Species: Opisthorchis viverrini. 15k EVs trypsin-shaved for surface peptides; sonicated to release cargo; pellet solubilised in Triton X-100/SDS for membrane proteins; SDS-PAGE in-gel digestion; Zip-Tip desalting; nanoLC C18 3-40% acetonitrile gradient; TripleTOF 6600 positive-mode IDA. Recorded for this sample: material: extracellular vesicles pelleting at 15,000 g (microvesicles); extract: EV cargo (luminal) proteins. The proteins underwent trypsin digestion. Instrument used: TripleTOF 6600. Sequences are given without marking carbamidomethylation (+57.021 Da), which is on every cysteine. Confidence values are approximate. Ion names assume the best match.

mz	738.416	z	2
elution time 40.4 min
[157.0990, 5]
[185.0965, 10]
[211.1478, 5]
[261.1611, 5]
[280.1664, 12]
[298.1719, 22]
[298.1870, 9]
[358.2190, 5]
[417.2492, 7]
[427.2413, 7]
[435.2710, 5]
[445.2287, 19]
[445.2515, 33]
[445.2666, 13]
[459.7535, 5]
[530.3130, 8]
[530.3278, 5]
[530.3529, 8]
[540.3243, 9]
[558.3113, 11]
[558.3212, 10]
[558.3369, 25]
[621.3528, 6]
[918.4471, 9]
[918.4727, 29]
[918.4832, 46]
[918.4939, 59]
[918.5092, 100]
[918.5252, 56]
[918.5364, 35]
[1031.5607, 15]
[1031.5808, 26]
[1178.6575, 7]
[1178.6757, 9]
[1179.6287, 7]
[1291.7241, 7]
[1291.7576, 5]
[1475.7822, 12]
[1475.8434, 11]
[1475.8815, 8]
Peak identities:
- 435.2710: y3
- 918.5092: y8
- 459.7535: y8²⁺
- 1031.5808: y9
- 1178.6575: y10
- 1291.7576: y11
- 298.1719: b3
- 445.2515: b4
- 558.3212: b5
- 280.1664: b3-H2O
- 427.2413: b4-H2O
- 540.3243: b5-H2O
- 157.0990: a2
- 417.2492: a4
Putative peptide: SPLFIPTVADIFR
Match probability: 0.90
Competing matches: n/a
Modifications: none | Theoretical neutral mass: 1474.8184 Da | Intensity explained: 37% | Bonds covered: 5 of 12 | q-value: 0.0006 | Observed mass: 1474.817 Da | Residues the ladder does not order: S1-P2, P6-D10, I11-R13